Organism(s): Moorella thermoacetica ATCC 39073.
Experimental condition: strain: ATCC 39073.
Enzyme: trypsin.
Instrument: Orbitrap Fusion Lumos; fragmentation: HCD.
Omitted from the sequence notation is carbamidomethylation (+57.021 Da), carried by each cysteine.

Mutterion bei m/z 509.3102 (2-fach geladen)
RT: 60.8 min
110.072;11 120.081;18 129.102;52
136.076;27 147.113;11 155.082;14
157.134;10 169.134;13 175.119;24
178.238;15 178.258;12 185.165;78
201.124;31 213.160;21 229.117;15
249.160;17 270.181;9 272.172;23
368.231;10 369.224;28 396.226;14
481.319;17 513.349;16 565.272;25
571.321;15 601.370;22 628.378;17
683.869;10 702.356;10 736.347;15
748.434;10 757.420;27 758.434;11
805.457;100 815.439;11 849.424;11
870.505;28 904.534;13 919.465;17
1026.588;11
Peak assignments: 147.113 y1 | 601.370 y7 | 748.434 y8 | 805.457 y9 | 904.534 y10 | 213.160 b2 | 270.181 b3 | 129.102 y1-H2O | 185.165 a2 | 120.081 immonium F
Peptide call: LVGFGGGLAVK
Conf.: confident
Lower-ranked matches: n/a
Mods: none | Formula: C48H80N12O12 | Calculated monoisotopic mass: 1016.6019 Da | Share of listed intensity explained: 40% | Backbone bonds with an ion: 5 of 10 | Order not fixed by the main ion series: G5-V10
Likely interfering peptide: VEIKPVGPGEGVIEDLKPR/4 at m/z 508.79, with 175.119 y1 | 229.117 b2 | 272.172 y2 | 513.349 y4 | 628.378 y5 | 757.420 y6 | 870.505 y7 | 1026.588 y9